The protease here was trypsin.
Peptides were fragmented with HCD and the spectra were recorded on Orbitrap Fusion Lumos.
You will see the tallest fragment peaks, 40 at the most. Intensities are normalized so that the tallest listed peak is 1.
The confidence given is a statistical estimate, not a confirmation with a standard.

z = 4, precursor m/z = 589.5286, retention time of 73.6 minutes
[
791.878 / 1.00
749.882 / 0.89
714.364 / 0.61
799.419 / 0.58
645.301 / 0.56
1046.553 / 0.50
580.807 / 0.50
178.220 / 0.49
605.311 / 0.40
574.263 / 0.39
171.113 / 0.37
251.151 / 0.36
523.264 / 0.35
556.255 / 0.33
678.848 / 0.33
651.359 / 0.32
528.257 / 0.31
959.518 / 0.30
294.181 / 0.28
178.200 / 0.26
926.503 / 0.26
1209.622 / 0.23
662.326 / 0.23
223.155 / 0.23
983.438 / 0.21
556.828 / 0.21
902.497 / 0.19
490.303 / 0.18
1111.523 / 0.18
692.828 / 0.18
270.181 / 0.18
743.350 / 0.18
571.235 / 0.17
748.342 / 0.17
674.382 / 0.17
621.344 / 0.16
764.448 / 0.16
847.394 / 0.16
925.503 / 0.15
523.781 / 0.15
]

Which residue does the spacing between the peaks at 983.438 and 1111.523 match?
Observed 128.085, residue mass 128.095, matched to lysine (K).

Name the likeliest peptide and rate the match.
KN(deam)GWSAQPTC(cam)IKSC(cam)DMPVFK
Reliability: 90%
Other contenders: none

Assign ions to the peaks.
294.181 y2 +FK
490.303 y4 +PV
621.344 y5 +M
983.438 y8 +SC(cam)D
1111.523 y9 +K
692.828 y11++ +C(cam)I
743.350 y12++ +T
791.878 y13++ +P
528.257 y13+++
574.263 b5
645.301 b6 +A
847.394 y14-NH3++
556.255 b5-H2O